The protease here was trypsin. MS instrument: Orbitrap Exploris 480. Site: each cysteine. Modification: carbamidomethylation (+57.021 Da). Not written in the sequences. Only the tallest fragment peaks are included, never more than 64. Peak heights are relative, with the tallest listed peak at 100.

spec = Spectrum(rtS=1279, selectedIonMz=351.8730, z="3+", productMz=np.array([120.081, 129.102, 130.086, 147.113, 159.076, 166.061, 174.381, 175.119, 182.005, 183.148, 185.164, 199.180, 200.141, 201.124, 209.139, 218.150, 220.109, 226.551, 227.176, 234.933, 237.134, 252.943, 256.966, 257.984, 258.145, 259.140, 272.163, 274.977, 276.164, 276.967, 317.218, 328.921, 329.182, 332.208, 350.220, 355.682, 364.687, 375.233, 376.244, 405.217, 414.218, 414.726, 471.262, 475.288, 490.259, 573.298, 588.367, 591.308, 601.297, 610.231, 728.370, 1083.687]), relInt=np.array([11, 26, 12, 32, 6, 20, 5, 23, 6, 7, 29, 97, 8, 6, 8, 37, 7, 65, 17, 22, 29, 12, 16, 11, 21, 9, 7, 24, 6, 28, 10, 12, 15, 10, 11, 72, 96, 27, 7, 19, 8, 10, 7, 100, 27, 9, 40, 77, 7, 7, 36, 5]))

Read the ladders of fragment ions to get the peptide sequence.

Charge 3+ and m/z 351.8730 put the neutral mass of the precursor at 1052.597 Da.

y ladder as read from the C-terminus, with water plus a proton (19.018) as the base:
y1 175.119: +156.101 = R
y2 276.164: +101.045 = T
y3 375.233: +99.069 = V
y4 490.259: +115.026 = D
y5 591.308: +101.049 = T
y6 728.370: +137.062 = H
Gap between the last y ion and the whole peptide (MH+): 325.23 = a stretch that the mass alone does not identify

Result: [325.23 Da]HTDVTR, incomplete where a mass is shown.

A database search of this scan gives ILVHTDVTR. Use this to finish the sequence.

Gap 325.23 -> ILV (325.237)
Its calculated mass is 1052.598 Da, and the precursor gives 1052.597.

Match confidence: 0.99
Identified fragments: 175.119 (y1), 276.164 (y2), 375.233 (y3), 490.259 (y4), 591.308 (y5), 728.370 (y6), 364.687 (y6++), 414.218 (y7++), 227.176 (b2), 259.140 (y2-NH3), 573.298 (y5-H2O), 355.682 (y6-H2O++), 405.217 (y7-H2O++), 199.180 (a2), 201.124 (int. VT), 209.139 (int. VH-CO), 237.134 (int. VH), 350.220 (int. LVH)